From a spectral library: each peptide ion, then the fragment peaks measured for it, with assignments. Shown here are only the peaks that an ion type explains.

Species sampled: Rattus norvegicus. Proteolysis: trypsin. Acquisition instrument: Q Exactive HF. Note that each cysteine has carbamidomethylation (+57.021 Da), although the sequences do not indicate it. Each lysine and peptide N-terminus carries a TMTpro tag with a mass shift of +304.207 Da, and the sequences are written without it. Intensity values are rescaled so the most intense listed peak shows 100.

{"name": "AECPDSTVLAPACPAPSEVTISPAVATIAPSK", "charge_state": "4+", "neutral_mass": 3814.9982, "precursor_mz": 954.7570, "mz_array": [2468.341,1348.674,1345.802,1277.636,1258.769,1164.552,1146.541,1136.553,1065.484,1047.473,991.611,946.424,920.573,877.404,819.526,706.442,665.325,635.405,581.293,538.352,505.294,497.217,451.320,413.203,376.251,339.203,329.128,314.136,268.166,256.129,213.087,169.097,141.102], "intensity_array": [3,41,7,29,10,25,39,3,19,45,8,7,9,31,8,58,40,100,6,7,7,10,10,4,3,3,17,3,5,3,10,9,4], "ann": ["y22","b10","y11","b9","y10","b8","b8-H2O","a8","b7","b7-H2O","y7","b6-H2O","y6","b5","y5","y4","b3","y3","int PAPSEV","y2","b2","int PACPA","y1","int PSEV","b1","int PAVA","int PAC","int PSE","int PAV","int APS","int PD","int AP","int AP-CO"]}
Confidence in the match: confident, 99%

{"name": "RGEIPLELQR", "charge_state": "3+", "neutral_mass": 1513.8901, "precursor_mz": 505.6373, "mz_array": [1514.896,1212.726,1099.643,1054.589,970.600,942.604,868.525,857.516,760.462,755.440,743.437,738.417,732.468,658.388,647.379,630.353,619.384,545.304,416.261,305.214,175.119], "intensity_array": [100,6,32,16,9,5,9,5,8,47,5,5,6,10,16,16,7,8,9,13,28], "ann": ["parent","b8","b7","y9","b6","a6","y7","b5","b4","y6","b4-NH3","y6-NH3","a4","y5","b3","b3-NH3","a3","y4","y3","intact tag","y1"]}
Confidence in the match: confident, 99%

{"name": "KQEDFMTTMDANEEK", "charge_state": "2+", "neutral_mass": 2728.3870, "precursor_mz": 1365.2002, "mz_array": [2279.091,2020.997,1992.878,1906.953,1864.831,1835.917,1735.781,1720.889,1620.756,1589.850,1571.839,1488.801,1473.688,1470.790,1387.753,1359.758,1342.648,1256.713,1241.601,1228.718,1109.644,1009.511,994.618,966.622,894.484,865.574,837.578,823.447,737.516,709.520,709.405,691.394,580.362,451.320,305.214], "intensity_array": [27,14,8,8,7,47,10,11,36,16,8,20,14,10,40,8,29,34,28,9,100,33,26,6,79,25,5,31,62,10,26,7,35,60,25], "ann": ["b14","b12","y14","b11","y13","b10","y12","b9","y11","b8","b8-H2O","b7","y10","b7-H2O","b6","a6","y9","b5","y8","a5","b4","y6","b3","a3","y5","b2","a2","y4","b1","a1","y3","y3-H2O","y2","y1","intact tag"]}
Confidence in the match: confident, 99%

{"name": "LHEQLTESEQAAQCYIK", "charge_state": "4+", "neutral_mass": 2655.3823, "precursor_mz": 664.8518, "mz_array": [1641.840,1570.802,1552.784,1542.809,1499.766,1481.755,1471.772,1371.708,1353.697,1343.712,1242.666,1224.655,1155.633,1137.623,1026.591,1008.580,925.543,897.548,887.498,812.460,727.468,684.400,564.404,555.357,451.320,418.298,305.214,242.150,200.103,136.076,110.071], "intensity_array": [10,56,15,14,82,16,8,67,59,9,40,56,56,27,26,29,43,9,24,44,35,19,62,12,100,16,20,7,12,47,21], "ann": ["b12","b11","b11-H2O","a11","b10","b10-H2O","a10","b9","b9-H2O","a9","b8","b8-H2O","b7","b7-H2O","b6","b6-H2O","b5","a5","y4","b4","y3","b3","y2","b2","y1","b1","intact tag","int QL","int QA","immonium Y","immonium H"]}
Confidence in the match: confident, 99%

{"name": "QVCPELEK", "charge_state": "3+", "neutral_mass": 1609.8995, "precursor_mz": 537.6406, "mz_array": [919.541,918.467,901.530,890.472,822.488,804.478,693.446,692.372,675.432,675.346,664.377,580.362,562.352,532.341,515.313,504.346,469.229,451.320,433.273,405.278,387.133,340.187,305.214,258.091,243.134,227.103,226.163,215.139,199.108], "intensity_array": [33,26,5,7,13,10,51,81,1,2,23,64,13,99,2,15,2,58,100,10,7,7,11,3,3,47,1,5,28], "ann": ["y5","b5","y5-H2O","a5","y4","y4-H2O","y3","b3","y3-H2O","b3-NH3","a3","y2","y2-H2O","b2","b2-NH3","a2","int PELE","y1","b1","a1","int CPE","int PEL","intact tag","int CP","int EL","int PE","y1^2","int EL-CO","int PE-CO"]}
Confidence in the match: confident, 99%

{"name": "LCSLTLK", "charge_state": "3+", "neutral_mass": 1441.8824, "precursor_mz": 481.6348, "mz_array": [879.492,861.482,778.445,760.435,750.450,665.451,665.361,647.442,647.350,637.365,578.329,564.404,550.334,451.320,434.294,418.298,390.303,305.214,302.171,284.160,215.139,201.123,197.128,187.144,173.128], "intensity_array": [15,17,17,4,9,36,71,2,30,15,36,47,5,100,1,37,7,16,2,3,5,2,3,20,4], "ann": ["b5","b5-H2O","b4","b4-H2O","a4","y3","b3","y3-H2O","b3-H2O","a3","b2","y2","a2","y1","y1-NH3","b1","a1","intact tag","int SLT","int SLT-H2O","int LT","int SL","int LT-H2O","int LT-CO","int SL-CO"]}
Confidence in the match: confident, 99%